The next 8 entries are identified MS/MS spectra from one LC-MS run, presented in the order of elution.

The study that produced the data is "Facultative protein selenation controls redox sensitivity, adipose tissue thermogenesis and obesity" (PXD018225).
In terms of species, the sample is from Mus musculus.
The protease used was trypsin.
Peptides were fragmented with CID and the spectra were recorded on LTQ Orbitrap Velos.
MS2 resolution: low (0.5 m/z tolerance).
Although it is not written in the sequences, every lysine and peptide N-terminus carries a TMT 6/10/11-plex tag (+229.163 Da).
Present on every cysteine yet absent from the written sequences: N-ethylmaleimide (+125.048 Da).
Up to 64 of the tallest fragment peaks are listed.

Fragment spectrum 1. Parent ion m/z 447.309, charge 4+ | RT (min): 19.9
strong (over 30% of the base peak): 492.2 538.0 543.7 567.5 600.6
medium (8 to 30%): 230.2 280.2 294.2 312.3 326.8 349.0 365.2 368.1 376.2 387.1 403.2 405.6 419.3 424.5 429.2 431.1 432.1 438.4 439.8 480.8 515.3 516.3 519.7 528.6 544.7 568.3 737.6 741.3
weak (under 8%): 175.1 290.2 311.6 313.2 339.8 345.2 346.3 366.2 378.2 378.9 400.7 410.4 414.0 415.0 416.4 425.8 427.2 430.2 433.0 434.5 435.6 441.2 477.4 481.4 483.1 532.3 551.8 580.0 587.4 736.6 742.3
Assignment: KPAAAGVKK
Match confidence: high, 90%
Modified residues: only the fixed ones
Elemental formula: C71[13C]16H152N16[15N]4O18
Precursor neutral mass: 1785.207 Da
Fragment assignments: 294.2 is b1(2+), 376.2 is y1, 414.0 is b4(2+), 480.8 is y5(2+), 587.4 is b1, 600.6 is y8(2+), 737.6 is b3-H2O

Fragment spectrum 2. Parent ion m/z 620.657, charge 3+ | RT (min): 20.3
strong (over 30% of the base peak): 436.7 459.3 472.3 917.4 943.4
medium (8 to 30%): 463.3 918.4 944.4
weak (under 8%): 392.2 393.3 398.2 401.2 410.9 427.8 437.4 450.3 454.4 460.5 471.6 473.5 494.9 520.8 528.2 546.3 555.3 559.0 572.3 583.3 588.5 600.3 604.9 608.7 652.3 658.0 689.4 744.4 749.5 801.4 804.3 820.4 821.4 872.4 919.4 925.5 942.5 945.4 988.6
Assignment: NTTPTGAAPPAGMTSTR
Match confidence: high, 90%
Modified residues: only the fixed ones
Elemental formula: C74[13C]4H131N22[15N]O27S
Source protein: Microtubule-associated protein 4 (Map4, P27546)
Precursor neutral mass: 1858.949 Da
Fragment assignments: 436.7 is b7(2+), 459.3 is y9(2+), 463.3 is b8-H2O(2+), 472.3 is b8(2+), 494.9 is y10(2+), 520.8 is b9(2+), 546.3 is b3, 604.9 is b11(2+), 801.4 is b6, 820.4 is y8, 821.4 is y8 M+1, 872.4 is b7, 917.4 is y9, 918.4 is y9 M+1, 943.4 is b8, 944.4 is b8 M+1

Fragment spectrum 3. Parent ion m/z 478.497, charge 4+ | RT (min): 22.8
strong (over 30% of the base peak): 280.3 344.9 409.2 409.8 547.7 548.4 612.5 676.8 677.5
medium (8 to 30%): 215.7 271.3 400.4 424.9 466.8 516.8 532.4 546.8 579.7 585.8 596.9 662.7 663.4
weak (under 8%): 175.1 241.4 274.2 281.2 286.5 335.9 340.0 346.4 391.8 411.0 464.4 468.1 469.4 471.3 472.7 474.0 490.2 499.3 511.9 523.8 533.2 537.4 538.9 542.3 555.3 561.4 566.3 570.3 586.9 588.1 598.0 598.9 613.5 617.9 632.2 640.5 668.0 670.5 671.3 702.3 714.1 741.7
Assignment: RVSFEMDEEERVR
Match confidence: very high, 99%
Modified residues: only the fixed ones
Elemental formula: C77[13C]4H132N23[15N]O27S
Source protein: MICOS complex subunit Mic25 (Chchd6, Q91VN4)
Precursor neutral mass: 1909.959 Da
Fragment assignments: 175.1 is y1, 215.7 is y3(2+), 274.2 is y2, 280.3 is y4(2+), 344.9 is y5(2+), 400.4 is y6-H2O(2+), 409.2 is y6(2+), 424.9 is b5(2+), 466.8 is y7(2+), 532.4 is y8(2+), 546.8 is b11(3+), 547.7 is b7(2+), 579.7 is b12(3+), 596.9 is y9(2+), 612.5 is b8(2+), 676.8 is b9(2+)

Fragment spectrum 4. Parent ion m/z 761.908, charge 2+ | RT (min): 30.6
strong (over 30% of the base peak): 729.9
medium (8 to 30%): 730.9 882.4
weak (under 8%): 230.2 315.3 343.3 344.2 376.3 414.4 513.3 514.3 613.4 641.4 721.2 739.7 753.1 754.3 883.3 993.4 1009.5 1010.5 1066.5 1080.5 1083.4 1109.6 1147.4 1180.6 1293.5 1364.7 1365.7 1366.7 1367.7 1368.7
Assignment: NVCLM[Oxidation]TDK
Match confidence: high, 90%
Modified residues: oxidation on M5
Elemental formula: C59[13C]8H113N13[15N]2O20S2
Source protein: Hydroxyacid-oxoacid transhydrogenase, mitochondrial (Adhfe1, Q8R0N6)
Precursor neutral mass: 1521.801 Da
Fragment assignments: 376.3 is y1, 753.1 is p-H2O(2+), 1147.4 is b7

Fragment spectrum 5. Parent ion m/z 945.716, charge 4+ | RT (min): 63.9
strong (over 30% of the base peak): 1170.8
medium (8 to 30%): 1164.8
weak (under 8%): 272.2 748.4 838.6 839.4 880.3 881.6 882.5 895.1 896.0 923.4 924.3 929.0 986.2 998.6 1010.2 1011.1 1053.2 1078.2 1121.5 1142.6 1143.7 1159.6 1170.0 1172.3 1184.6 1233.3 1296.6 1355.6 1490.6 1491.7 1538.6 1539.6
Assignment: VELCAQGSPDLAHLDDGPYEAGGEKEQDPR
Match confidence: high, 90%
Modified residues: only the fixed ones
Elemental formula: C156[13C]8H253N41[15N]2O57S
Source protein: Integrin alpha-7 (Itga7, Q61738)
Precursor neutral mass: 3778.835 Da
Fragment assignments: 272.2 is y2, 881.6 is y14(2+), 895.1 is b14(2+), 998.6 is b6, 1010.2 is b16(2+), 1053.2 is y17(2+), 1164.8 is b28-NH3(3+)

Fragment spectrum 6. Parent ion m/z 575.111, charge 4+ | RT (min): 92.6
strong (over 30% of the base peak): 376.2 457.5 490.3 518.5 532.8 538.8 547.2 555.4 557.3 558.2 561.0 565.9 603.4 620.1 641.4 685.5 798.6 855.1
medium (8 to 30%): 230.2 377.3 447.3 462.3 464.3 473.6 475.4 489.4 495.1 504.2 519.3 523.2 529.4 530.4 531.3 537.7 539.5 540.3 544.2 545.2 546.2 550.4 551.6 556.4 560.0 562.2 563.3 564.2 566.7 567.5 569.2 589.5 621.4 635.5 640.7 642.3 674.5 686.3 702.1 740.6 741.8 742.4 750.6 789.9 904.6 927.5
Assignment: DNHLVHLPLTLILVNK
Match confidence: very high, 99%
Modified residues: only the fixed ones
Elemental formula: C101[13C]8H183N25[15N]2O26
Source protein: Rho GTPase-activating protein 35 (Arhgap35, Q91YM2)
Precursor neutral mass: 2296.415 Da
Fragment assignments: 376.2 is y1, 377.3 is y1 M+1, 457.5 is b10(3+), 490.3 is y2, 532.8 is b12(3+), 589.5 is y3, 603.4 is b14(3+), 641.4 is b15(3+), 685.5 is b10(2+), 798.6 is b12(2+), 855.1 is b13(2+), 904.6 is b14(2+), 927.5 is b6-H2O

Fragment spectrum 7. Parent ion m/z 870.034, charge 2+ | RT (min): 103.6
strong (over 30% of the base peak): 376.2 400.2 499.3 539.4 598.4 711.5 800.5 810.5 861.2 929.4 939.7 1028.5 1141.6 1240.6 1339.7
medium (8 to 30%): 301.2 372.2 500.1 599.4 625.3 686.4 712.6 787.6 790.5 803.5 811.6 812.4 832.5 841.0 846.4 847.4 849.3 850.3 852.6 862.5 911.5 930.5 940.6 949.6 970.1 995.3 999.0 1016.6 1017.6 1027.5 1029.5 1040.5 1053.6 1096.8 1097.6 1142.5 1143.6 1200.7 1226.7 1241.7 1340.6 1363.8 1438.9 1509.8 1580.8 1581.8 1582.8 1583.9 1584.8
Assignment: AVVVLVENFYK
Match confidence: very high, 99%
Modified residues: only the fixed ones
Elemental formula: C78[13C]8H137N15[15N]2O20
Source protein: Protein S100-A16 (S100a16, Q9D708)
Precursor neutral mass: 1738.053 Da
Fragment assignments: 301.2 is b1, 372.2 is a2, 376.2 is y1, 400.2 is b2, 499.3 is b3, 500.1 is b3 M+1, 539.4 is y2, 598.4 is b4, 599.4 is b4 M+1, 686.4 is y3, 711.5 is b5, 712.6 is b5 M+1, 800.5 is y4, 810.5 is b6, 811.6 is b6 M+1, 861.2 is p-H2O(2+), 911.5 is y5-H2O or a7, 929.4 is y5, 930.5 is y5 M+1, 939.7 is b7, 940.6 is b7 M+1, 1028.5 is y6, 1029.5 is y6 M+1, 1053.6 is b8, 1141.6 is y7, 1142.5 is y7 M+1, 1200.7 is b9, 1240.6 is y8, 1241.7 is y8 M+1, 1339.7 is y9, 1340.6 is y9 M+1, 1363.8 is b10, 1438.9 is y10

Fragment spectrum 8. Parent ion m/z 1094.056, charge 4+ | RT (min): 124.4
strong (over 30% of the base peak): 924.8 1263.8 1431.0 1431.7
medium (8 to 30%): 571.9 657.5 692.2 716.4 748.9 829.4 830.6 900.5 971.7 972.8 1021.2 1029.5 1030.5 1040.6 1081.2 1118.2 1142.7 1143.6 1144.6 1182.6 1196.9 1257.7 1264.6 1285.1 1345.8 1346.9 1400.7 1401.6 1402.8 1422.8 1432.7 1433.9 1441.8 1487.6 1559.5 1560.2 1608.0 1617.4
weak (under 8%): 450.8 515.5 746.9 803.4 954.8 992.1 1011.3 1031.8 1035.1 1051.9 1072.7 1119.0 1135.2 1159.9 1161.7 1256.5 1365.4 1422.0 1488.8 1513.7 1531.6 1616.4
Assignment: LMNQLAELNGSIGNYYQDVTDAQIKNEQLESEMR
Match confidence: high, 90%
Modified residues: only the fixed ones
Elemental formula: C181[13C]8H304N48[15N]2O64S2
Source protein: Golgb1 protein (Golgb1, B2RWW2)
Precursor neutral mass: 4372.195 Da
Fragment assignments: 450.8 is b6(2+), 571.9 is b8(2+), 657.5 is b10(2+), 716.4 is b4, 746.9 is y10(2+), 803.4 is y11(2+), 829.4 is b5, 900.5 is b6, 924.8 is b15(2+), 992.1 is y23(3+), 1021.2 is y8 or y24(3+), 1029.5 is b7, 1118.2 is y17(2+), 1142.7 is b8, 1182.6 is y18(2+) or y29(3+), 1256.5 is b9, 1263.8 is y19(2+), 1285.1 is b21(2+), 1400.7 is b11, 1401.6 is b11 M+1, 1431.0 is y22(2+), 1487.6 is y23(2+), 1513.7 is b12, 1559.5 is y25(2+), 1616.4 is y26(2+)